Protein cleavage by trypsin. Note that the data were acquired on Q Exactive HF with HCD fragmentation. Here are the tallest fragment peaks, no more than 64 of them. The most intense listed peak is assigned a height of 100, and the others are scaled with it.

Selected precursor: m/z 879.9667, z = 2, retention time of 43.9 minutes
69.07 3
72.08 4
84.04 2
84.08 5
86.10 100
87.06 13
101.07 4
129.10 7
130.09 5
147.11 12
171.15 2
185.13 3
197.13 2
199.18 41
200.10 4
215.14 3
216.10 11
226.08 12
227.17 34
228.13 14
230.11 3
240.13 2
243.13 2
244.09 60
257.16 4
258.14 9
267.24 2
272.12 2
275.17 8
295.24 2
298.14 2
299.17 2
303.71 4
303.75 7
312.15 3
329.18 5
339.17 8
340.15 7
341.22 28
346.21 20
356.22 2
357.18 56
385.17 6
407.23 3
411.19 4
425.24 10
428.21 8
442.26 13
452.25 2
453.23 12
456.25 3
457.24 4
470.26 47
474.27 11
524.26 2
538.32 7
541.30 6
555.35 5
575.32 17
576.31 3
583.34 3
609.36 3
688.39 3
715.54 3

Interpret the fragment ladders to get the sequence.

At charge 2+, a precursor m/z of 879.9667 gives a neutral mass of 1757.919 Da.

Here is the y series, read from the C-terminus and starting from water plus a proton (19.018):
y1 147.11: +128.09 = K
y2 275.17: +128.06 = Q
y3 346.21: +71.04 = A
y4 474.27: +128.06 = Q
y5 575.32: +101.05 = T
y6 688.39: +113.07 = L/I
Gap from the last y ion to MH+: 1070.54 = an open gap

b ions, from the N-terminus, starting at a proton (1.007):
b2 227.17: +226.16 = a mass that would fit L/I + L/I
b3 341.22: +114.05 = N
b4 470.26: +129.04 = E
b5 583.34: +113.08 = L/I

From b 583.34, y 688.39 and the neutral mass: 488.20 = an open gap

Together the steps give [226.16 Da]NEL[488.20 Da]LTQAQK, with each open stretch written as its mass. Any L could be I.

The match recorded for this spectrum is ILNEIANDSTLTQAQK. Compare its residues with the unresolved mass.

226.16 = IL (calculated 226.168)
488.20 = ANDST (calculated 488.187)
Calculated mass 1757.916 Da; observed 1757.919 Da.

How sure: near certain
Ions assigned:
84.04  immonium E-H2O
84.08  immonium K-NH3
86.10  immonium L/I
87.06  immonium N
101.07  immonium Q
129.10  y1-H2O
130.09  y1-NH3
147.11  y1
185.13  IA internal
197.13  TL-H2O internal
199.18  a2
200.10  QA internal
215.14  TL internal
216.10  NE-CO internal
226.08  NE-H2O internal
227.17  b2
228.13  LN internal
230.11  TQ internal
243.13  EI internal
244.09  NE internal
257.16  y2-H2O
258.14  y2-NH3
275.17  y2
299.17  IAN internal
329.18  y3-NH3
339.17  LNE-H2O internal
341.22  b3
346.21  y3
357.18  LNE internal
428.21  NEIA internal
442.26  a4
452.25  b4-H2O
453.23  b4-NH3
456.25  y4-H2O
457.24  y4-NH3
470.26  b4
474.27  y4
555.35  a5
575.32  y5
583.34  b5
688.39  y6